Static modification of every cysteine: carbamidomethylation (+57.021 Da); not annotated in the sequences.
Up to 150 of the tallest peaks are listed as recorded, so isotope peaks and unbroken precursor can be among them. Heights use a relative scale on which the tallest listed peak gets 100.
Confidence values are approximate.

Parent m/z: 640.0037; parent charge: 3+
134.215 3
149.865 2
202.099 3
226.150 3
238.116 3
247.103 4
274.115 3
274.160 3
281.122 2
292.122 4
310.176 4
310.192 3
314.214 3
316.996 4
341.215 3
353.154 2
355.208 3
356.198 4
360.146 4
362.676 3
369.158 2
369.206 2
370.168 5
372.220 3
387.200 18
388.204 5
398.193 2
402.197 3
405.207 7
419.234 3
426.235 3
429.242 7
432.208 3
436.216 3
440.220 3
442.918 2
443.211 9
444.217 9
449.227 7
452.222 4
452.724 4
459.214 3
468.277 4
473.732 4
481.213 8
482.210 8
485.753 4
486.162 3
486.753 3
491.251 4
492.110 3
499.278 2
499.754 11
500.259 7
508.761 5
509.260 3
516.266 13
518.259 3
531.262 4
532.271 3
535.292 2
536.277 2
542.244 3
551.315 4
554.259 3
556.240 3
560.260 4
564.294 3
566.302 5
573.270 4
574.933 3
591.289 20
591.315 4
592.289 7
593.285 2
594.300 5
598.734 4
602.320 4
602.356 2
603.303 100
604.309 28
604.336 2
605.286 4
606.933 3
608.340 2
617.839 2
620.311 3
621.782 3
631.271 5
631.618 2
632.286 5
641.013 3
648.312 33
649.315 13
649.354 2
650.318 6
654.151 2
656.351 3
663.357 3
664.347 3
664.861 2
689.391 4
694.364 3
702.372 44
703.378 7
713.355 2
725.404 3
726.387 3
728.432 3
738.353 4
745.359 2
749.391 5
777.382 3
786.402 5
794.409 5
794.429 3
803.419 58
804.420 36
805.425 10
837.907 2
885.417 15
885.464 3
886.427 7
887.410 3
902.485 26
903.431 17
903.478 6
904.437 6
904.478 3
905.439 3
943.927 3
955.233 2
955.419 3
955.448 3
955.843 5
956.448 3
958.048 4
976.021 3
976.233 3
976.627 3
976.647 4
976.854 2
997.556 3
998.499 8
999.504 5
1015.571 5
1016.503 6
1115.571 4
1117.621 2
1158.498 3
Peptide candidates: {"SIGEKTEASLVWFTPPR": "65%"}
Neutral mass: 1916.989 Da
Annotated peaks:
b9-H2O^2+ 443.211
b9^2+ 452.222
b9^2+ isotope 452.724
y8-H2O^2+ 499.278
b10-H2O^2+ 499.754
b10-H2O^2+ isotope 500.259
b10^2+ 508.761
b10^2+ isotope 509.260
y12^2+ 702.372
b7 745.359
y6-NH3 786.402
y6 803.419
y6 isotope 804.420
y6 2nd isotope 805.425
b9-H2O 885.417
y7-NH3 885.464
b9-H2O isotope 886.427
y7 902.485
b9 903.431
b9 isotope 904.437
b9 2nd isotope 905.439
y8-H2O 997.556
b10-H2O 998.499
b10-H2O isotope 999.504
y8 1015.571
b10 1016.503
b11 1115.571

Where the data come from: Species of origin: Homo sapiens. Experimental condition: strain: FreeStyle 293-F; material: cells; treatment: vehicle (DMSO); time: 10 min. Protease: trypsin.